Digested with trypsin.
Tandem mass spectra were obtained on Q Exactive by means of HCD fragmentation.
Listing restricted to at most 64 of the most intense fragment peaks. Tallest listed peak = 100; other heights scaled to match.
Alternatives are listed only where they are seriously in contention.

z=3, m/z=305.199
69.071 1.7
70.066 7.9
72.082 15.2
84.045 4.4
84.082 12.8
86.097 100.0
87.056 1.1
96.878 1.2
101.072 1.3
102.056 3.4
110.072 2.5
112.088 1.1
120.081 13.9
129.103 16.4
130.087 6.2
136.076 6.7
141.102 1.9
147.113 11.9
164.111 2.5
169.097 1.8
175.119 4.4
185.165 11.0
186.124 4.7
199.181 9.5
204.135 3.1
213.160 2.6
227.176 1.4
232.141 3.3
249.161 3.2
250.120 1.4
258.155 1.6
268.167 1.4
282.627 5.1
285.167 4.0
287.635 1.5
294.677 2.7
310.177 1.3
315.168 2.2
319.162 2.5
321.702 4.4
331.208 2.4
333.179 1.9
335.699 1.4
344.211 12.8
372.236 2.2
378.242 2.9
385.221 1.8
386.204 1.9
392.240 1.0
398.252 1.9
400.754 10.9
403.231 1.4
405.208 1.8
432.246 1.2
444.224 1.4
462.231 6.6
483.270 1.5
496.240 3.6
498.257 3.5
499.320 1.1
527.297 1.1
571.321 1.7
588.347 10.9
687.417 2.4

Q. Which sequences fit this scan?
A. LLVK[Carbamidomethyl]QQK 0.90

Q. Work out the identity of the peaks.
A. 86.097 -> Imm-L/I, 129.103 -> y1-H2O, 72.082 -> Imm-V, 84.082 -> Imm-K-NH3, 344.211 -> y5(2+), 147.113 -> y1, 185.165 -> internal-LV-CO, 588.347 -> y4, 400.754 -> y6(2+), 199.181 -> a2, 130.087 -> y1-NH3, 84.045 -> Imm-Q-NH3, 294.677 -> y4(2+), 213.160 -> internal-LV, 687.417 -> y5, 386.204 -> y3-NH3, 385.221 -> y3-H2O, 571.321 -> y4-NH3, 335.699 -> y5-NH3(2+), 227.176 -> b2, 403.231 -> y3, 101.072 -> Imm-Q, 392.240 -> y6-NH3(2+)

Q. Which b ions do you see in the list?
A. b2.